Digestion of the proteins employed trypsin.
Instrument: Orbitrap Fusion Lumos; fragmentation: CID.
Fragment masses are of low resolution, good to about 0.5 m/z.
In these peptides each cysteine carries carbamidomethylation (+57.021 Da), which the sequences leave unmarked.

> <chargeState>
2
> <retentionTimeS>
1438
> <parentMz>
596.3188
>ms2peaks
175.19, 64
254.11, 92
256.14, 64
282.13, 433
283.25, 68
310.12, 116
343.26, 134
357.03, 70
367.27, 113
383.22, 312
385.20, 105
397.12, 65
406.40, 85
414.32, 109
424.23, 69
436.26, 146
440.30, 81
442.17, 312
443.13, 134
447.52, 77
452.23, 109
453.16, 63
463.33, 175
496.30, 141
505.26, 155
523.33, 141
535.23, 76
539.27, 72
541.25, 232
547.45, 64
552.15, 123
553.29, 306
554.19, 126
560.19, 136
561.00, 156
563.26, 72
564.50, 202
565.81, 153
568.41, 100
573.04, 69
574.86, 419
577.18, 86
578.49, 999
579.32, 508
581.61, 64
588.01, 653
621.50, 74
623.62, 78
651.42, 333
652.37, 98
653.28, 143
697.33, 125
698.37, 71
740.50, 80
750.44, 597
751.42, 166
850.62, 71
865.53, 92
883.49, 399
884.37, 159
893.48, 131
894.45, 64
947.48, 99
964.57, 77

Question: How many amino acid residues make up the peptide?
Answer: It has 13 residues.

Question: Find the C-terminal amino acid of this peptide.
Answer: K = lysine.

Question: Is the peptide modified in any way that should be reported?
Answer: The answer is no.

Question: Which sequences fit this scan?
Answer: {"AGVDVVSTGSTAK": 0.90}

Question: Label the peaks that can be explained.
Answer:
343.26: b4
406.40: y4
414.32: a5
424.23: b5-H2O
442.17: b5
463.33: y5
523.33: b6-H2O or y11-H2O(2+)
541.25: b6
547.45: y6-NH3
561.00: y12(2+)
564.50: y6
651.42: y7
652.37: y7 M+1
750.44: y8
751.42: y8 M+1
947.48: y10-NH3
964.57: y10

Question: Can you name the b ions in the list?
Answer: b4, b5 and b6.

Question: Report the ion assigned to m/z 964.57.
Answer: The peak at m/z 964.57 comes from y10, that is, the last 10 residues (DVVSTGSTAK), charge 1+.

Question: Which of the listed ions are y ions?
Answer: y4, y5, y6, y7, y8, y10 and y12.